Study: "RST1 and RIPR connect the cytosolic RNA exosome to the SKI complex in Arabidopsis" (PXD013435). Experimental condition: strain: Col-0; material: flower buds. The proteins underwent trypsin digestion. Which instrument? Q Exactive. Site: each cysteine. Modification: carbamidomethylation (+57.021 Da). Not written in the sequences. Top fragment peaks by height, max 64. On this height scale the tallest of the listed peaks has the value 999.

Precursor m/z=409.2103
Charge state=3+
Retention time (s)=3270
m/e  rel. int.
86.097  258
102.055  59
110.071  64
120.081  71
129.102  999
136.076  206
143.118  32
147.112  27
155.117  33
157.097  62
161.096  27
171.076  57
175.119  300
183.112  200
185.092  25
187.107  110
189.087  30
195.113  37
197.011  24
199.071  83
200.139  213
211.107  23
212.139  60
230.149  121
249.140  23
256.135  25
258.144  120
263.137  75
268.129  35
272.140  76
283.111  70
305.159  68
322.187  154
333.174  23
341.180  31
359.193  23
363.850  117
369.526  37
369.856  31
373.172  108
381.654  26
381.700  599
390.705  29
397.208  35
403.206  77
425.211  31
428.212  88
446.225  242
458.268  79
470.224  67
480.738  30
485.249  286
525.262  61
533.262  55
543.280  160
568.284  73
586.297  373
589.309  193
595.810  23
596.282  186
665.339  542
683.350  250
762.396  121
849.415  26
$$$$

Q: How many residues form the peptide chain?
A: Length: 10 residues.

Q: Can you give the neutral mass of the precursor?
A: The neutral mass is 1224.609 Da, from (m/z − 1.00728) × 3.

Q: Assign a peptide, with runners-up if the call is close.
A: TKESPPTYFR
Confidence in the match: confident

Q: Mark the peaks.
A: 102.055 (imm. E), 120.081 (imm. F), 136.076 (imm. Y), 157.097 (internal SP-CO), 175.119 (y1), 185.092 (internal SP), 195.113 (internal PP), 212.139 (b2-H2O), 230.149 (b2), 258.144 (internal KE), 263.137 (b5-H2O^2+), 272.140 (b5^2+), 305.159 (y2-NH3), 322.187 (y2), 333.174 (y5-H2O^2+), 341.180 (b3-H2O), 359.193 (b3), 381.700 (y6-H2O^2+), 390.705 (y6^2+), 403.206 (prec-H2O^3+), 425.211 (y7-H2O^2+), 428.212 (b4-H2O), 446.225 (b4), 485.249 (y3), 525.262 (b5-H2O), 543.280 (b5), 568.284 (y4-H2O), 586.297 (y4), 665.339 (y5-H2O), 683.350 (y5), 762.396 (y6-H2O)